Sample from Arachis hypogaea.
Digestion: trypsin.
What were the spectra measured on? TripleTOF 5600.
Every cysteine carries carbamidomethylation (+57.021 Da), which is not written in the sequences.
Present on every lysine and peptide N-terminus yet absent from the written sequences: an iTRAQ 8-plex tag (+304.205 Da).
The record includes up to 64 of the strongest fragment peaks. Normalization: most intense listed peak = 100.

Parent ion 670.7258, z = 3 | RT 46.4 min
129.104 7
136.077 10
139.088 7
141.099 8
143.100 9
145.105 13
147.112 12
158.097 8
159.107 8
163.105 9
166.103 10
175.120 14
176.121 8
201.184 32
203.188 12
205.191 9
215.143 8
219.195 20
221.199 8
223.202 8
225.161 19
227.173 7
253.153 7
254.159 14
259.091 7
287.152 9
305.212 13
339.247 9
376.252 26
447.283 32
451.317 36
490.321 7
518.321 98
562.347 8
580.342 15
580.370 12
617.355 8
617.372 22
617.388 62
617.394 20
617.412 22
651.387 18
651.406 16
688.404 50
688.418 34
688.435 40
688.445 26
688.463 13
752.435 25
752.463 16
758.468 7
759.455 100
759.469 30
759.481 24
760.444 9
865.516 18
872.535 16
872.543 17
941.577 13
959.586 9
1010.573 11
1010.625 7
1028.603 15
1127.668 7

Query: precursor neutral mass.
M = (m/z − 1.00728) × 3 = 2009.156 Da.

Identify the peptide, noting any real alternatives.
AAAVAALSSVLTAEK
Certainty: 99%
Other candidates: none found

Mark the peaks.
305.212,intact tag
376.252,b1
447.283,b2
451.317,y1
490.321,a3
518.321,b3
562.347,y2-H2O
580.370,y2
617.372,y9-H2O²⁺
617.394,b4
651.406,y3
688.404,y11-H2O²⁺
688.435,b5
752.435,y4
759.469,b6
865.516,y5
872.543,b7
941.577,b8-H2O
959.586,b8
1028.603,b9-H2O
1127.668,b10-H2O

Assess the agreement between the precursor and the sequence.
The error is -21.2 ppm relative to the theoretical m/z of 670.7400.